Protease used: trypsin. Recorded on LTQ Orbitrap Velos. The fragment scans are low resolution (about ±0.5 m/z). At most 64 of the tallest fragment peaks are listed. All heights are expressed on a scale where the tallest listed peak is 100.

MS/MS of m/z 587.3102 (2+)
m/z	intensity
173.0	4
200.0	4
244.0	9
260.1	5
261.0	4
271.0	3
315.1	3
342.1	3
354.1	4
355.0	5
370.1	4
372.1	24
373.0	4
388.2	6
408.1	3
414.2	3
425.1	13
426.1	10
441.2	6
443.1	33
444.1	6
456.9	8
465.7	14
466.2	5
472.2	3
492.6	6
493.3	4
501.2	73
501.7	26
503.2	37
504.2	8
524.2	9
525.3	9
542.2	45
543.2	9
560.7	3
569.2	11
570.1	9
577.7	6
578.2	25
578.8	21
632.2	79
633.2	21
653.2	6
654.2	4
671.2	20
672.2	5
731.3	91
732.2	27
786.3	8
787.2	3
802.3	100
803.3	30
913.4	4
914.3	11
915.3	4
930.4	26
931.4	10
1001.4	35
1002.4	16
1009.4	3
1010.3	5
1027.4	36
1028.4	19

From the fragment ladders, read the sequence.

With a charge of 2+, the precursor at m/z 587.3102 amounts to 1172.606 Da as a neutral molecule.

Starting from water plus a proton (19.018), the y series reads from the C-terminus:
y2 260.1: +241.1 = a gap consistent with K/Q + L/I
y3 388.2: +128.1 = K/Q
y4 503.2: +115.0 = D
y5 632.2: +129.0 = E
y6 731.3: +99.1 = V
y7 802.3: +71.0 = A
y8 930.4: +128.1 = K/Q
y9 1001.4: +71.0 = A
Spacing between the final y ion and MH+: 172.2 = a gap consistent with A + T, or D + G

Beginning at a proton (1.007), read the b ions from the N-terminus:
b2 173.0: +172.0 = a gap consistent with A + T, or D + G
b3 244.0: +71.0 = A
b4 372.1: +128.1 = K/Q
b5 443.1: +71.0 = A
b6 542.2: +99.1 = V
b7 671.2: +129.0 = E
b8 786.3: +115.1 = D
b9 914.3: +128.0 = K/Q
b10 1027.4: +113.1 = L/I
Step from the final b ion to the whole peptide (MH+ - H2O): 128.2 = K/Q

So far the sequence reads {172.0}A(K/Q)AVED(K/Q)L(K/Q), with masses in place of the unread parts. L = Leu or Ile.

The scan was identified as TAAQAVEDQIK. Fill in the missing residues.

TA accounts for the 172.0 gap (calc. 172.085).
The peptide's calculated mass is 1172.604 Da.

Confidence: 0.99
Fragment ions: 173.0 = b2, 244.0 = b3, 260.1 = y2, 354.1 = b4-H2O, 370.1 = y3-H2O, 372.1 = b4, 373.0 = b4+i, 388.2 = y3, 425.1 = b5-H2O, 443.1 = b5, 444.1 = b5+i, 465.7 = y8²⁺, 501.2 = y9²⁺, 503.2 = y4, 504.2 = y4+i, 524.2 = b6-H2O, 542.2 = b6, 543.2 = b6+i, 578.2 = precursor-H2O²⁺, 632.2 = y5, 633.2 = y5+i, 653.2 = b7-H2O, 671.2 = b7, 672.2 = b7+i, 731.3 = y6, 732.2 = y6+i, 786.3 = b8, 787.2 = b8+i, 802.3 = y7, 803.3 = y7+i, 913.4 = y8-NH3, 914.3 = b9, 915.3 = b9+i, 930.4 = y8, 931.4 = y8+i, 1001.4 = y9, 1002.4 = y9+i, 1009.4 = b10-H2O, 1010.3 = b10-NH3, 1027.4 = b10, 1028.4 = b10+i